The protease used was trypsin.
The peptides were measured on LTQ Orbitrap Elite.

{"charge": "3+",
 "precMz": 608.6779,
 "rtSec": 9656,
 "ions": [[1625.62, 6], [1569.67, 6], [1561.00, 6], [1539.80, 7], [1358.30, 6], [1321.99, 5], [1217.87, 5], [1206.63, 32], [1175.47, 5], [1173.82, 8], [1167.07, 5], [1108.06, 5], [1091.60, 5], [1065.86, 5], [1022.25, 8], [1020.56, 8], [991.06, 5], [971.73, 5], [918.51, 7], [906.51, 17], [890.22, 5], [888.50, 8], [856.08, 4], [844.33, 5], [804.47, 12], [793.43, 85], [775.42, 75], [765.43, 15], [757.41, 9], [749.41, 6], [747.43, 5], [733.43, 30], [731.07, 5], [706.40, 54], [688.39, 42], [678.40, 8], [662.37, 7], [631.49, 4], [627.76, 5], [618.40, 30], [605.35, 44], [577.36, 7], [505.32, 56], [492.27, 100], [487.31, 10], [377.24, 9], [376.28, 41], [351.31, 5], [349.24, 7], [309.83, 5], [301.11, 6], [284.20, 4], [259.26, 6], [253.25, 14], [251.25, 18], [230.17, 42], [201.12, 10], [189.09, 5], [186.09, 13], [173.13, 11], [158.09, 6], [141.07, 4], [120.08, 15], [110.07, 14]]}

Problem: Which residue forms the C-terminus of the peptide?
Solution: K, lysine.

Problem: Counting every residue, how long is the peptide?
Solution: It has 12 residues.

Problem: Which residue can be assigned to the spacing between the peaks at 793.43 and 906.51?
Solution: That is a gap of 113.08, so it matches leucine or isoleucine (L/I) (residue mass 113.08).

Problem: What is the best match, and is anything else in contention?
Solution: [TMT6plex]-FDLTSLNADLEK[TMT6plex] - secure, 99%

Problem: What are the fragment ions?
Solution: y(1) at 376.28, y(2) at 505.32, y(3) at 618.40, y(4) at 733.43, y(5) at 804.47, y(6) at 918.51, b(1) at 377.24, b(2) at 492.27, b(3) at 605.35, b(4) at 706.40, b(5) at 793.43, b(6) at 906.51, b(7) at 1020.56, b(8) at 1091.60, b(9) at 1206.63, y(2)-H2O at 487.31, b(4)-H2O at 688.39, b(5)-H2O at 775.42, b(6)-H2O at 888.50, a(1) at 349.24, a(3) at 577.36, a(4) at 678.40, a(5) at 765.43, internal-NA-CO at 158.09, internal-SL-CO at 173.13, internal-NA at 186.09, internal-TS at 189.09, internal-SL at 201.12, internal-NAD at 301.11, imm F at 120.08, cleaved tag at 230.17